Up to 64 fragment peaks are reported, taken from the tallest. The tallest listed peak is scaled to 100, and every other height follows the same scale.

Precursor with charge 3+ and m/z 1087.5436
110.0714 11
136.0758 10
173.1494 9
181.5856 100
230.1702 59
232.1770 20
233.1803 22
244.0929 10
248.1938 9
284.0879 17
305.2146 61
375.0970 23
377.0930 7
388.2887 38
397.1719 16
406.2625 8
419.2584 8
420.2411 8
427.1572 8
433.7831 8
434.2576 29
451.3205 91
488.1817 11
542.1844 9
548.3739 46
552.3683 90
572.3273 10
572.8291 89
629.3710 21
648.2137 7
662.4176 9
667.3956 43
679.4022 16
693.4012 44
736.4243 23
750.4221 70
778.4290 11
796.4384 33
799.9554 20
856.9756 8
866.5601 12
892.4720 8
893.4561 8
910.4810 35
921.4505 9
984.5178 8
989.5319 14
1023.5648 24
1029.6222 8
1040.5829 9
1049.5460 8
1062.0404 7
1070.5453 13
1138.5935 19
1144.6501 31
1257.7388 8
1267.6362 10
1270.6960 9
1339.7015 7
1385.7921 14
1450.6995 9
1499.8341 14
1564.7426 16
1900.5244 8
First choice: (tmtpro)-EK(tmtpro)YDLQNVNS(ph)NEDLNEDTK(tmtpro)
Reliability: 0.99
Next best: none in contention
Modifications: a TMTpro tag on the N-terminus, a TMTpro tag on K2, phosphorylation on S10 and a TMTpro tag on K19 | Molecular formula: C117[13C]21H222N29[15N]6O52P | Mass error: +0.7 ppm | Share of listed intensity explained: 61% | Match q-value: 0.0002 | From protein: RNA-binding protein, putative (PF3D7_0728900, C0H4P9) | Location: 440-458 | Protein's organism: Plasmodium falciparum | Stretches of unproven order: S10-N11
Fragment matches:
* 451.3205 = y1
* 552.3683 = y2
* 667.3956 = y3
* 796.4384 = y4
* 910.4810 = y5
* 1023.5648 = y6
* 1138.5935 = y7
* 1267.6362 = y8
* 434.2576 = b1
* 866.5601 = b2
* 433.7831 = b2^2+
* 1029.6222 = b3
* 1144.6501 = b4
* 572.8291 = b4^2+
* 1257.7388 = b5
* 629.3710 = b5^2+
* 1385.7921 = b6
* 693.4012 = b6^2+
* 1499.8341 = b7
* 750.4221 = b7^2+
* 799.9554 = b8^2+
* 856.9756 = b9^2+
* 778.4290 = y4-H2O
* 892.4720 = y5-H2O
* 893.4561 = y5-NH3
* 1450.6995 = y10-H3PO4
* 1564.7426 = y11-H3PO4
* 1070.5453 = b13-H3PO4^2+
* 406.2625 = a1
* 244.0929 = internal-NE
* 136.0758 = immonium Y
* 305.2146 = cleaved tag

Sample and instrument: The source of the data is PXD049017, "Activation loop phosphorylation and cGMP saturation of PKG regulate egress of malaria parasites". The biological source of the sample is Plasmodium falciparum 3D7. Experimental condition: strain: 3D7; material: schizonts; treatment: compound 2 for 2 h then washout for 15 min; extract: phosphopeptides (SMOAC TiO2 and Fe-NTA), high pH reversed-phase fraction; tmt mix: PKG-GFP control, pkg T695A and pkg T695E lines (rapamycin treated), 3 biological x 2 technical replicates; fraction: 4. Proteolytic enzyme: trypsin. The spectra come from Orbitrap Eclipse, and fragmentation was by HCD.